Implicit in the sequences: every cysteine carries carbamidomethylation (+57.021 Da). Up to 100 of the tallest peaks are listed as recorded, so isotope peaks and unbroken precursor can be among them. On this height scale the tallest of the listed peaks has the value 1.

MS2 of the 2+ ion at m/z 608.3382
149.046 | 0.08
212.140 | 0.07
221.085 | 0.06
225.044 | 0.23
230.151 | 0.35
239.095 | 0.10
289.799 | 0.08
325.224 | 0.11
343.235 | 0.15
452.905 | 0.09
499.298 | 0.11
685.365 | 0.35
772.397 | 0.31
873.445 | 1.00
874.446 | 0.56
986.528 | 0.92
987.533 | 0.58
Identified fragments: 499.298 [y5], 685.365 [y7 +GE], 772.397 [y8 +S], 873.445 [y9 +T], 986.528 [y10 +L], 230.151 [b2 +TK], 343.235 [b3 +L], 212.140 [b2-H2O], 325.224 [b3-H2O], 874.446 [y9 iso1], 987.533 [y10 iso1]
Putative IDs:
1. TKLTSGEAPGVR, probability 90%
Elemental formula: C51H90N16O18; Share of listed intensity explained: 88%; Cleavages seen: 5 of 11; From protein: Titin (Ttn, A2ASS6); Protein positions: 32314-32325; Protein's organism: Mus musculus; Precursor neutral mass: 1214.662 Da; Stretches of unproven order: T1-K2, G6-E7, A8-R12

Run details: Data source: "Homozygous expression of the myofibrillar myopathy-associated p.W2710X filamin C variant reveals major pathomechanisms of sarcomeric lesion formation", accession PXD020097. Sample origin: Mus musculus. enzyme=trypsin. Which instrument? Q Exactive.